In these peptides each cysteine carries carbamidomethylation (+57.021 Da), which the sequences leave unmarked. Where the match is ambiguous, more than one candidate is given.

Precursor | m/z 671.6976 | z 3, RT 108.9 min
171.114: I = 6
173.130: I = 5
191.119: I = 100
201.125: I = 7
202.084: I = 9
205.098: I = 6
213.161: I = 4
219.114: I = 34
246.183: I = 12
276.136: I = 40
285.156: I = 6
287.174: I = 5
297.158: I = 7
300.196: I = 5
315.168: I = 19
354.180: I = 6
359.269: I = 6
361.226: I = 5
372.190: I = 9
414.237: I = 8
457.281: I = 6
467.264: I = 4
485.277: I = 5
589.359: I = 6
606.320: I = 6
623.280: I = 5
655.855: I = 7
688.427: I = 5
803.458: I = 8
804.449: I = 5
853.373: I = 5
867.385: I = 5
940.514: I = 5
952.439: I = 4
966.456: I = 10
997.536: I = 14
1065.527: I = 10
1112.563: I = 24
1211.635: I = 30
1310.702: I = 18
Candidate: AFGLNSLVVDGHDVTELVK
Certainty: 0.99
Modified residues: none; Chemical formula: C90H145N23O29; Calculated monoisotopic mass: 2012.0579 Da; Cleavages seen: 12 of 18; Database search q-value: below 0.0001; Source protein: transketolase (692848, Q2F645); Organism: Bombyx mori; Residues whose order the peaks leave open: A1-F2, L4-L7, T15-E16, V18-K19
Ions assigned: 191.12: a2, 276.14: b3, 219.11: b2, 1211.64: y11, 1112.56: y10, 315.17: internal LNS, 1310.70: y12, 997.54: y9, 246.18: y2, 202.08: internal NS, 372.19: internal GLNS, 414.24: internal NSLV, 803.46: y7, 297.16: internal LNS-H2O, 201.13: internal SL, 655.86: y12++, 171.11: internal GL, 285.16: internal GLN, 205.10: internal FG, 589.36: y5, 359.27: y3, 606.32: y11++, 940.51: y8, 688.43: y6, 300.20: internal SLV, 173.13: internal SL-CO, 213.16: internal LV

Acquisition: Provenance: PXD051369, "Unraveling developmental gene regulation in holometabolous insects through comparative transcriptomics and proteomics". The sample was obtained from Bombyx mori. Experimental condition: material: whole animal; time: egg, freshly laid (white); stage: egg. Protease for the digest: trypsin. These are HCD spectra acquired on Orbitrap Exploris 480.